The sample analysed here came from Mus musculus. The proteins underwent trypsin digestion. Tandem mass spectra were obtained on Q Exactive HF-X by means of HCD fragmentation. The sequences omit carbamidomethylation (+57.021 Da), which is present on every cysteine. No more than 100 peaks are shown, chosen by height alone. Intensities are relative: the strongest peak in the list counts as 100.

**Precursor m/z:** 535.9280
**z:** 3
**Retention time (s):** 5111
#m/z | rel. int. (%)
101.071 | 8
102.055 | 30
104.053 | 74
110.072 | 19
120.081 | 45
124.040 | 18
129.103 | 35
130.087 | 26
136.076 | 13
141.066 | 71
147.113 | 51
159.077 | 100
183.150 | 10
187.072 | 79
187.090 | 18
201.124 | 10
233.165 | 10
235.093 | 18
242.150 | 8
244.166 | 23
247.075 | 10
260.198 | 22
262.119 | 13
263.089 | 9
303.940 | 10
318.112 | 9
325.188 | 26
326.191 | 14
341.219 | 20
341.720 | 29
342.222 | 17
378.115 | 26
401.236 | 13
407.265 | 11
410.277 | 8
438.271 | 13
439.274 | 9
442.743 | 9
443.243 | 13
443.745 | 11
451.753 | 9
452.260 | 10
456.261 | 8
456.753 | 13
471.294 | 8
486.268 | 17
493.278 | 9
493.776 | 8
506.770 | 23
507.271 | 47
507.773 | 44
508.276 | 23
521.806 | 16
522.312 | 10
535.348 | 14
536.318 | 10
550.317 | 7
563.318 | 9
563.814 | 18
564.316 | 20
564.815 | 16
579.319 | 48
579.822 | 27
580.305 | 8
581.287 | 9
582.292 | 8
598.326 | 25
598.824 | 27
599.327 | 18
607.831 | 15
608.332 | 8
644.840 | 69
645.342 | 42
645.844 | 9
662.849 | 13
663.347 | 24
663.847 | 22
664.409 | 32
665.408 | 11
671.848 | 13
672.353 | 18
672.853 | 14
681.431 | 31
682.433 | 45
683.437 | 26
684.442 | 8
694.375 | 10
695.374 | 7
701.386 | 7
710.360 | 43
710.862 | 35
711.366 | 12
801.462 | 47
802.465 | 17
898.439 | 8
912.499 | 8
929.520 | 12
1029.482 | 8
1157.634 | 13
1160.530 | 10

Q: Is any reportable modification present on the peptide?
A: No reportable modification.

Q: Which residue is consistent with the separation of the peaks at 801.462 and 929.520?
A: The peaks are 128.058 apart, matching glutamine (Q) with residue mass 128.059.

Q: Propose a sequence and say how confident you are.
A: GEMMDLQHGSLFLK, fairly high

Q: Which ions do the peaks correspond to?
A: 101.071 = immonium Q | 102.055 = immonium E | 104.053 = immonium M | 110.072 = immonium H | 120.081 = immonium F | 129.103 = y1-H2O | 130.087 = y1-NH3 | 147.113 = y1 | 159.077 = a2 | 187.072 = b2 | 201.124 = internal SL | 235.093 = internal MM-CO | 242.150 = internal LQ | 247.075 = internal MD | 260.198 = y2 | 263.089 = internal MM | 318.112 = b3 | 378.115 = internal MMD | 401.236 = y7^2 | 407.265 = y3 | 456.261 = y8-H2O^2 | 456.753 = y8-NH3^2 | 521.806 = y9^2 | 522.312 = y9^2 iso1 | 579.319 = y10^2 | 579.822 = y10^2 iso1 | 644.840 = y11^2 | 645.342 = y11^2 iso1 | 645.844 = y11^2 iso2 | 664.409 = y6 | 665.408 = y6 iso1 | 710.360 = y12^2 | 710.862 = y12^2 iso1 | 711.366 = y12^2 iso2 | 801.462 = y7 | 802.465 = y7 iso1 | 912.499 = y8-NH3 | 929.520 = y8 | 1157.634 = y10

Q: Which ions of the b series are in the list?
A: b2 and b3.

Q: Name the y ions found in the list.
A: y1, y2, y3, y6, y7, y8, y9, y10, y11 and y12.